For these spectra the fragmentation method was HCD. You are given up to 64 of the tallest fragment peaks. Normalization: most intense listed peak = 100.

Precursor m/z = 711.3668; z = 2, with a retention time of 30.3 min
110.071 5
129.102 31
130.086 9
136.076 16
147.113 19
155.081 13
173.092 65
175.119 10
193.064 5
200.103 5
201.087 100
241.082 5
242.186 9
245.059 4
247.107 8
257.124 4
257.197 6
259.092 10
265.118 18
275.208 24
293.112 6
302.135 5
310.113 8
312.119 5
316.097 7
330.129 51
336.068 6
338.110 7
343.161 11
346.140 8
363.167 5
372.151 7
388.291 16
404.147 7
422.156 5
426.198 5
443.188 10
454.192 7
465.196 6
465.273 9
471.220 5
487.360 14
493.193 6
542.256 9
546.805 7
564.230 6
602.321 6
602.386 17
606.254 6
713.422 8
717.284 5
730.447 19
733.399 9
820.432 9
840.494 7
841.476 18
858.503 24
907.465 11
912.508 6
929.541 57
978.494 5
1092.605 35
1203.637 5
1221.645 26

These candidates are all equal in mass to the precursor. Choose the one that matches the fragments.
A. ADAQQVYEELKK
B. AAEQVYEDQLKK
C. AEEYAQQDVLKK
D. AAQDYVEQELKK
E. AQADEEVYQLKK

AEEYAQQDVLKK (C). The b and y ions that match come to 3 for A, 3 for B, 16 for C, 3 for D and 4 for E.

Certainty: secure
Identified fragments: y1-H2O at 129.10, y1-NH3 at 130.09, Y immonium at 136.08, y1 at 147.11, a2 at 173.09, int(AQ) at 200.10, b2 at 201.09, int(EE-H2O) at 241.08, int(LK) at 242.19, int(QQ) at 257.12, y2-H2O at 257.20, int(EE) at 259.09, int(EY-CO) at 265.12, y2 at 275.21, int(EY) at 293.11, a3 at 302.14, b3-H2O at 312.12, b3 at 330.13, int(QDV) at 343.16, int(YAQ) at 363.17, int(QQD) at 372.15, y3 at 388.29, int(EEY-H2O) at 404.15, int(EEY) at 422.16, int(AQQD) at 443.19, a4 at 465.20, y8^2+ at 465.27, int(QQDV) at 471.22, y4 at 487.36, b4 at 493.19, y9^2+ at 546.81, b5 at 564.23, y10-H2O^2+ at 602.32, y5 at 602.39, y6-NH3 at 713.42, y6 at 730.45, y7-H2O at 840.49, y7-NH3 at 841.48, y7 at 858.50, y8-NH3 at 912.51, y8 at 929.54, y9 at 1092.61, y10-H2O at 1203.64, y10 at 1221.65